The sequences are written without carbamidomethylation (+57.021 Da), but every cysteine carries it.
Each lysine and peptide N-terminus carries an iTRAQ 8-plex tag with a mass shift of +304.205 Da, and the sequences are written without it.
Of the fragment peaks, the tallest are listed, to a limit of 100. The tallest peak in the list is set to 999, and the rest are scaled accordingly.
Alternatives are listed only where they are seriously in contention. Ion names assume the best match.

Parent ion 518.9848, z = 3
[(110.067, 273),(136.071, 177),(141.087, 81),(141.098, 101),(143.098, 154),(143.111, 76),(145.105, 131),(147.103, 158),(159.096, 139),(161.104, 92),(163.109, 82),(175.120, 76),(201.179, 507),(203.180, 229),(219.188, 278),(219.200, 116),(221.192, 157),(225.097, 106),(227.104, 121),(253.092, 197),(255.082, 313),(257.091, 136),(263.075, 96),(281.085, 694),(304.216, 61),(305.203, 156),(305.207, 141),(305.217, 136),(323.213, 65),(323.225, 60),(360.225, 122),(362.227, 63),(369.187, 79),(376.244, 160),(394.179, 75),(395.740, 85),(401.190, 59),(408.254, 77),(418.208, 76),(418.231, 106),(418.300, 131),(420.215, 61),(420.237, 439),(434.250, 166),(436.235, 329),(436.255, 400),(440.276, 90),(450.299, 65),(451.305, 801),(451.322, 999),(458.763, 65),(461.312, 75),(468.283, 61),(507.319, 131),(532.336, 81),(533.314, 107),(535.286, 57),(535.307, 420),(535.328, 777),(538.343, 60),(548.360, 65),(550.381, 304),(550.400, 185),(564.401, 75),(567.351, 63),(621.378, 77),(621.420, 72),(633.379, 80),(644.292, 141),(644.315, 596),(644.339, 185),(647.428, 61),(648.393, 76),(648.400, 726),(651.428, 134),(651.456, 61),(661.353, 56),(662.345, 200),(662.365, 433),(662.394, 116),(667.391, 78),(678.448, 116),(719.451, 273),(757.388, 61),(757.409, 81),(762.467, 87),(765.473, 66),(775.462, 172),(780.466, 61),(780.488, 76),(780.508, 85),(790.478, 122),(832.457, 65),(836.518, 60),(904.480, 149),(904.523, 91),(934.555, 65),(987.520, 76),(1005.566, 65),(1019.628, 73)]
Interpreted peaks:
451.322: y1 +K
550.381: y2 +V
621.420: y3 +A
678.448: y4 +G
765.473: y5 +S
836.518: y6 +A
436.255: b1 +M
535.328: b2 +V
648.400: b3 +I
719.451: b4 +A
790.478: b5 +A
1005.566: b8 +SGA
408.254: a1
507.319: a2
Putative IDs:
1. MVIAASGAVK	high, 99%
Modifications: only the fixed ones
Elemental formula: C55[13C]14H123N17[15N]2O18S
Backbone bonds with an ion: 9 of 9
Measured neutral mass: 1553.933 Da

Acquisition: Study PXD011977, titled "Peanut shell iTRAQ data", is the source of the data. Biological source: Arachis hypogaea. Sample details: run type: fraction series; material: shell; extract: high-pH reversed-phase peptide fraction; itraq channels: mixed treatment conditions. The proteins were cleaved with trypsin. The instrument used was TripleTOF 5600.